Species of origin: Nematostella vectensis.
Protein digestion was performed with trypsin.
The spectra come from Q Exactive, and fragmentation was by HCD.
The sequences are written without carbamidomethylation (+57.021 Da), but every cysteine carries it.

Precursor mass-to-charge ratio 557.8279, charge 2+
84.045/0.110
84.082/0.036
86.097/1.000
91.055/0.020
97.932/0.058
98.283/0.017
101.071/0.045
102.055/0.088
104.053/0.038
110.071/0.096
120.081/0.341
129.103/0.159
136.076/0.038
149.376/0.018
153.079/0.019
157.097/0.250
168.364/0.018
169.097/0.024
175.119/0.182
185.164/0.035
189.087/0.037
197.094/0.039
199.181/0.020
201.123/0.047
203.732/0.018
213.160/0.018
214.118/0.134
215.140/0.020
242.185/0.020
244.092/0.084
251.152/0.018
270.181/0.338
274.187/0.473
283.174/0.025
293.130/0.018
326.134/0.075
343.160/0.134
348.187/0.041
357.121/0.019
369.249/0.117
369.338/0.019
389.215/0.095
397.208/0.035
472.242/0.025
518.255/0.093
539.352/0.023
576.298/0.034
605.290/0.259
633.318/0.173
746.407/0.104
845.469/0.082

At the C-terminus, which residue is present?
Lysine, K.

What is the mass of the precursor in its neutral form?
1113.641 Da, the result of (m/z minus 1.00728) times 2.

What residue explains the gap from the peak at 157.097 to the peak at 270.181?
gap=113.084; residue=leucine or isoleucine (L/I); residue mass=113.084

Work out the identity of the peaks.
348.19 -> y(4)+, 576.30 -> y(6)+ +LD, 633.32 -> y(7)+ +G, 746.41 -> y(8)+ +L, 845.47 -> y(9)+ +V, 157.10 -> b(1)+ +(carb)-I, 270.18 -> b(2)+ +L, 369.25 -> b(3)+ +V, 539.35 -> b(5)+ +LG, 129.10 -> a(1)+, 242.19 -> a(2)+, 185.16 -> int(LV-CO), 213.16 -> int(LV), 343.16 -> int(GLDG), 84.08 -> K-NH3 immonium, 86.10 -> L/I immonium

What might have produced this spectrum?
(carb)-ILVLGLDGSGK
ID confidence: 90%

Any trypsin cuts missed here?
Missed cleavages: none.